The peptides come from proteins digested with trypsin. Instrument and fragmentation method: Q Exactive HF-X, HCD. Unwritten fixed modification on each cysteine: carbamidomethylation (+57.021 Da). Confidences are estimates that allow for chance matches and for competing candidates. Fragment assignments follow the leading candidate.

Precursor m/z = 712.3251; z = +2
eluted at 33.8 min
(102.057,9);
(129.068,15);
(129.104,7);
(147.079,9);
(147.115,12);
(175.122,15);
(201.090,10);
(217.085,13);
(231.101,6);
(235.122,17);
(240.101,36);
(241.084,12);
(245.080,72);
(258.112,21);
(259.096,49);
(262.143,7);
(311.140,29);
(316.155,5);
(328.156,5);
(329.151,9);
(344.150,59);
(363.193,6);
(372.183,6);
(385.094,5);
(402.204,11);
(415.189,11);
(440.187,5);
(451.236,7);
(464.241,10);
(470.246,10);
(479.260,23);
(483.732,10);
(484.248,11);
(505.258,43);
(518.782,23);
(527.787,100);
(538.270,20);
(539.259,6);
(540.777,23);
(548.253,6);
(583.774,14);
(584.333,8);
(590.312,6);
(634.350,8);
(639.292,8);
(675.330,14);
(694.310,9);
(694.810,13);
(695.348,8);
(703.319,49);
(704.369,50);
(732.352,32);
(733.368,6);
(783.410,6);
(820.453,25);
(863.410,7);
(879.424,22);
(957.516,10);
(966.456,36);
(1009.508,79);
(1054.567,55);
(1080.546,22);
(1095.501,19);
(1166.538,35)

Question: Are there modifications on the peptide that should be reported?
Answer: The answer is no.

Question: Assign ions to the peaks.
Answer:
175.122 y1
451.236 y3
538.270 y4
675.330 y5
732.352 y6
879.424 y7
966.456 y8
483.732 y8^2
1095.501 y9
548.253 y9^2
1166.538 y10
583.774 y10^2
258.112 b2
329.151 b3
639.292 y11-17^2
240.101 b2-18
241.084 b2-17
311.140 b3-18
440.187 b4-18
102.057 a1
703.319 precursor-18^2

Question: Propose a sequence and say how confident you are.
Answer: EQAESFGHSFER (99%)